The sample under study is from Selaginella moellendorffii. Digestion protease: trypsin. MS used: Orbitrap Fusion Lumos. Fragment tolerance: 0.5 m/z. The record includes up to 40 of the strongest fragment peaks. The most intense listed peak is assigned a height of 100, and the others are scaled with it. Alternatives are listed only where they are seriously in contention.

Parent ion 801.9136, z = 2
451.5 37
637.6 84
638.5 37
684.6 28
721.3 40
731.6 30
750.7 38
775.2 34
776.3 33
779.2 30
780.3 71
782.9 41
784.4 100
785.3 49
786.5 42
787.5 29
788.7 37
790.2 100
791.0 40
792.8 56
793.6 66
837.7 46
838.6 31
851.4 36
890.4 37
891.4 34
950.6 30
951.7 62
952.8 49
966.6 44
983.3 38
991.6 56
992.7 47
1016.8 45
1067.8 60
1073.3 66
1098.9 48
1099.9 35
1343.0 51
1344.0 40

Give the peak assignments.
637.6 = y5; 951.7 = y8; 792.8 = parent-H2O^2; 1343.0 = y11; 1098.9 = y9; 837.7 = y7; 966.6 = b8; 1344.0 = y11 13C; 750.7 = y6; 638.5 = y5 13C; 451.5 = y3; 1099.9 = y9 13C; 838.6 = y7 13C

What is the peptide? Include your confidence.
IFDEFNSLSVIYR - 0.99

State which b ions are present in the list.
b8.

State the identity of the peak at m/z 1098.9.
The ion y9 accounts for m/z 1098.9: the last 9 residues (FNSLSVIYR), charge 1+.